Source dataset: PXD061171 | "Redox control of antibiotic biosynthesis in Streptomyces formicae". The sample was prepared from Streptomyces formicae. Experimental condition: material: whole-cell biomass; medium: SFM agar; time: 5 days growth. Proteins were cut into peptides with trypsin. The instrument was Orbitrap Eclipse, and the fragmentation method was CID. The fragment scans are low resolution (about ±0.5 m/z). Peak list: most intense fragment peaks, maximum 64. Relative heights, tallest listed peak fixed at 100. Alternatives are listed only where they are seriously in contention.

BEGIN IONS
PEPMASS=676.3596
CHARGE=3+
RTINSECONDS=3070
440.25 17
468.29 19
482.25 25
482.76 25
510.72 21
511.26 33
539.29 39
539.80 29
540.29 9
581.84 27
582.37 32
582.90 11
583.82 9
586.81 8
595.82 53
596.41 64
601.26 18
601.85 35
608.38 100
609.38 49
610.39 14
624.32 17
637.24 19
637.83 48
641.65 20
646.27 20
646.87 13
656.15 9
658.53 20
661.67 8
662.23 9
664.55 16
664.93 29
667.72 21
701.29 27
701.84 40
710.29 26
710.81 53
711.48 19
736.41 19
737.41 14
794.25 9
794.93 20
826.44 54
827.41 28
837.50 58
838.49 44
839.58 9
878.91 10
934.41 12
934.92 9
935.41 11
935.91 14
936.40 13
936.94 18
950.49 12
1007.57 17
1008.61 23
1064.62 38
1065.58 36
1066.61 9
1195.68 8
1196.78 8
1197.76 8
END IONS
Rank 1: [TMTpro]-GTFTDHGGITQPAPAPR - 0.99
Precursor mass error: +0.6 ppm
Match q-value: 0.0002
Observed mass: 2026.057 Da
Stretches of unproven order: G1-D5, P14-R17
Explained peaks: 440.25 y4, 482.25 b6 2+, 511.26 y5, 539.29 b8 2+, 582.37 a3, 586.81 b9-H2O 2+, 595.82 b9 2+, 601.26 y12 2+, 608.38 y6, 609.38 y6 13C, 646.27 b10 2+, 710.81 b11 2+, 736.41 y7, 826.44 b5, 827.41 b5 13C, 837.50 y8, 950.49 y9, 1007.57 y10, 1064.62 y11